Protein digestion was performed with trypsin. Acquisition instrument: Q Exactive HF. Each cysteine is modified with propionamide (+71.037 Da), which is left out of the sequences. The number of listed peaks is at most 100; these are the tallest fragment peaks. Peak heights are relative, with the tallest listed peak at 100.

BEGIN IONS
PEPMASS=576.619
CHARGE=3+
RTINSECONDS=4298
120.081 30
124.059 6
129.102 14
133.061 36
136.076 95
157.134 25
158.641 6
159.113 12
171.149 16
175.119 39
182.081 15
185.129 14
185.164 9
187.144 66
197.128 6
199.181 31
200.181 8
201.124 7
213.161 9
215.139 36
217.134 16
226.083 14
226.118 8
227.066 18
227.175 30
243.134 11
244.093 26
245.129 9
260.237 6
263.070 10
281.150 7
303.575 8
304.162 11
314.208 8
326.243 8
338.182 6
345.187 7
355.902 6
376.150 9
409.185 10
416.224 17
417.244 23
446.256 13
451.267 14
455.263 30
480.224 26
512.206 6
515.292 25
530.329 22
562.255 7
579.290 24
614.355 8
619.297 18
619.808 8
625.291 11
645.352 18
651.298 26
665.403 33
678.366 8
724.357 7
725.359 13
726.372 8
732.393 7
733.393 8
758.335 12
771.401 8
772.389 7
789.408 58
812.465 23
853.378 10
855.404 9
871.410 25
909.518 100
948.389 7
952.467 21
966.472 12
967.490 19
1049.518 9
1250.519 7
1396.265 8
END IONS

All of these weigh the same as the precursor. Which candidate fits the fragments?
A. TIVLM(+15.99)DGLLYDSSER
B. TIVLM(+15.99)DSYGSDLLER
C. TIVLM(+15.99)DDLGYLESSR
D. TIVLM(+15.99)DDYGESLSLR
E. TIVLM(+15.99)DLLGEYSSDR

TIVLM(+15.99)DSYGSDLLER, labeled B. b and y ions matched: 5 for A, 11 for B, 4 for C, 4 for D and 4 for E.

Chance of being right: 90%
Ions assigned: y1 at 175.119; y2 at 304.162; y3 at 417.244; y4 at 530.329; y5 at 645.352; y6 at 732.393; y7 at 789.408; y8 at 952.467; y11++ at 651.298; b2 at 215.139; b3 at 314.208; y7-H2O at 771.401; y7-NH3 at 772.389; b2-H2O at 197.128; a2 at 187.144; IVL internal at 326.243; immonium Y at 136.076